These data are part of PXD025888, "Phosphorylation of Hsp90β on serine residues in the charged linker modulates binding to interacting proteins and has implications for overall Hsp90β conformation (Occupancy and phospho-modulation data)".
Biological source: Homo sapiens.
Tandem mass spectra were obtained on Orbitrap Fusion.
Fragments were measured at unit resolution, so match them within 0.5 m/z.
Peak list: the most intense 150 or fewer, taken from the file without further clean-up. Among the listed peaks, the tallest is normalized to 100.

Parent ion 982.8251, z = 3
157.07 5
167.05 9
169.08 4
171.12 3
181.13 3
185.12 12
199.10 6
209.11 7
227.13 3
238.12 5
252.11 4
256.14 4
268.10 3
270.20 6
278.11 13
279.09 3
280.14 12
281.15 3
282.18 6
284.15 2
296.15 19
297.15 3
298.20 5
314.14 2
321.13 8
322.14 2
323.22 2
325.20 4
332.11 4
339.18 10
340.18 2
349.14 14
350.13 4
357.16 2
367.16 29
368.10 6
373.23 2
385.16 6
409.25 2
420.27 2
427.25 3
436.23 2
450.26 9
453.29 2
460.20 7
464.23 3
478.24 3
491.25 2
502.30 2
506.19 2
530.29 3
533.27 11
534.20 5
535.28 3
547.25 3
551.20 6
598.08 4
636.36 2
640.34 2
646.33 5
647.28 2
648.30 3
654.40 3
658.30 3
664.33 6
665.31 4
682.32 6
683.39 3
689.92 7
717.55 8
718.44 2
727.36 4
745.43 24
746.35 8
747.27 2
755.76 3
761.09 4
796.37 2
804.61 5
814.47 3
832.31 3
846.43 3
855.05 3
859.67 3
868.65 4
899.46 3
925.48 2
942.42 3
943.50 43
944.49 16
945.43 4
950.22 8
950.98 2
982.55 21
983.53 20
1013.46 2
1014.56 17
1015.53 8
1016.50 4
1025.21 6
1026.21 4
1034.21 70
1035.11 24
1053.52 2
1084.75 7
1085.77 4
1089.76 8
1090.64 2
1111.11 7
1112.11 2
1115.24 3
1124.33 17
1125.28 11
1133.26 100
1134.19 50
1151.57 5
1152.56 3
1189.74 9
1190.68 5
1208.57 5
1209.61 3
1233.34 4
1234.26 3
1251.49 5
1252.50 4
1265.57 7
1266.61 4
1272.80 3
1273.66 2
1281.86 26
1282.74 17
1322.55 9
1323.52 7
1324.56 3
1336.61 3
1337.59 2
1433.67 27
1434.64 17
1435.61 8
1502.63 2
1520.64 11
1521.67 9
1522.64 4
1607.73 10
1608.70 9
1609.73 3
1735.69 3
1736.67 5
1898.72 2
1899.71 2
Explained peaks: 185.12 = y1; 282.18 = y2; 450.26 = y4; 648.30 = y6; 745.43 = y7; 846.43 = y8; 943.50 = y9; 1014.56 = y10; 1151.57 = y11; 1208.57 = y12; 1265.57 = y13; 1336.61 = y14; 1433.67 = y15; 717.55 = y15 2+; 1520.64 = y16; 1607.73 = y17; 950.22 = y19 2+; 1034.21 = y21 2+; 1133.26 = y23 2+; 1281.86 = y26 2+; 227.13 = b2; 314.14 = b3; 385.16 = b4; 682.32 = b7; 167.05 = y1-H2O; 533.27 = y5-H2O; 727.36 = y7-H2O; 925.48 = y9-H2O; 209.11 = b2-H2O; 296.15 = b3-H2O; 367.16 = b4-H2O; 464.23 = b5-H2O; 664.33 = b7-H2O; 1322.55 = b13-NH3; 199.10 = a2; 1189.74 = y24 2+ or b25-H2O 2+; 368.10 = b4-H2O isotope; 534.20 = y5-H2O isotope; 683.39 = b7 isotope; 746.35 = y7 isotope; 944.49 = y9 isotope; 1015.53 = y10 isotope; 1152.56 = y11 isotope; 1209.61 = y12 isotope; 1266.61 = y13 isotope; 1323.52 = b13-NH3 isotope; 1337.59 = y14 isotope; 1434.64 = y15 isotope; 1521.67 = y16 isotope; 1608.70 = y17 isotope
Putative IDs:
1. EPSAPSIPTPAYQSSPAGGHAPTPPTPAPR[Label:13C(6)15N(4)] (near certain)
Formula: C124[13C]6H198N32[15N]4O42
Calculated mass: 2945.4547 Da
Residues the ladder does not order: E1-P2, P5-I7, P8-T9, P10-A11, Y12-Q13, P25-T26, P27-A28